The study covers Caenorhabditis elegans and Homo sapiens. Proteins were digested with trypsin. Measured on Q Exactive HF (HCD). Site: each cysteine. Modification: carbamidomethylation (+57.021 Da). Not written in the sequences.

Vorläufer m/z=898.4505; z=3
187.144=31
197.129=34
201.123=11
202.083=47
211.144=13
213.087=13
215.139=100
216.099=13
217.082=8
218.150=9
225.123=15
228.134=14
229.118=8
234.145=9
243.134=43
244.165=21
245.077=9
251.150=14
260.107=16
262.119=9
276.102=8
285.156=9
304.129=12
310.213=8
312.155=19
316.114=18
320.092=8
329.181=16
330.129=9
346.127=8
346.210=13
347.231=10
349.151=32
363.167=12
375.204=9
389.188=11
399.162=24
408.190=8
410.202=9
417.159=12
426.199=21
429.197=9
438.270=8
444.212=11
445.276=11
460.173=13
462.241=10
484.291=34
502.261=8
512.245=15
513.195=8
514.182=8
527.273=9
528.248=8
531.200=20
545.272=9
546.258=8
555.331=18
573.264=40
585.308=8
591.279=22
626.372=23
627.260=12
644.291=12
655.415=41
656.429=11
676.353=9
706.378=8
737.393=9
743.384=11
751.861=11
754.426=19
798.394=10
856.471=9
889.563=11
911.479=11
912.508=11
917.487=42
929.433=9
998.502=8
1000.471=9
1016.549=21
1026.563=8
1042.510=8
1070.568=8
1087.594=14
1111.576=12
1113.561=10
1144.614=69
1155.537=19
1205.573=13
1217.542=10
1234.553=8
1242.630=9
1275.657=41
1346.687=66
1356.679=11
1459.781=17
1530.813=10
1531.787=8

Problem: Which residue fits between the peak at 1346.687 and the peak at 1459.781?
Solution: Here the gap is 113.094, a match for leucine or isoleucine (L/I) with its residue mass of 113.084.

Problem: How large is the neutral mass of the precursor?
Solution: 2692.330 Da, obtained as 3 × (m/z − 1.00728).

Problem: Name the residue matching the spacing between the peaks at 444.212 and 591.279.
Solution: Subtraction gives 147.067, which matches the residue mass of phenylalanine (F) (147.068).

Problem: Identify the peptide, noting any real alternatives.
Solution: EISNFLNTDEAIAMGAVYQAAHLSK
Probability: 99%

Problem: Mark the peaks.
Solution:
215.139: a2
1144.614: y11
1346.687: y13
202.083: int. SN
243.134: b2
917.487: y8
1275.657: y12
573.264: b5-H2O
484.291: y4
349.151: int. SNF
626.372: y6
591.279: b5
1016.549: y9
426.199: b4-H2O
754.426: y7
312.155: b3-H2O
316.114: int. DEA
555.331: y5
1459.781: y14
329.181: int. LNT
260.107: int. AMG
225.123: b2-H2O
1087.594: y10
251.150: int. HL
228.134: int. LN
216.099: int. NT
363.167: int. YQA
201.123: int. IS
444.212: b4
1217.542: b11-NH3
1530.813: y15
347.231: y3
737.393: y7-NH3
245.077: int. DE
234.145: y2
375.204: int. NFL
429.197: int. DEAI
262.119: int. NF
1234.553: b11
1070.568: y10-NH3
346.127: int. TDE
217.082: int. TD

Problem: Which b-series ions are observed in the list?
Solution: b2, b4, b5 and b11.

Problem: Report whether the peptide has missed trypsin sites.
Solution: None present.

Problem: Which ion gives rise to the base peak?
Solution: The peak at m/z 215.139 is a2: the first 2 residues (EI), charge 1+, minus CO.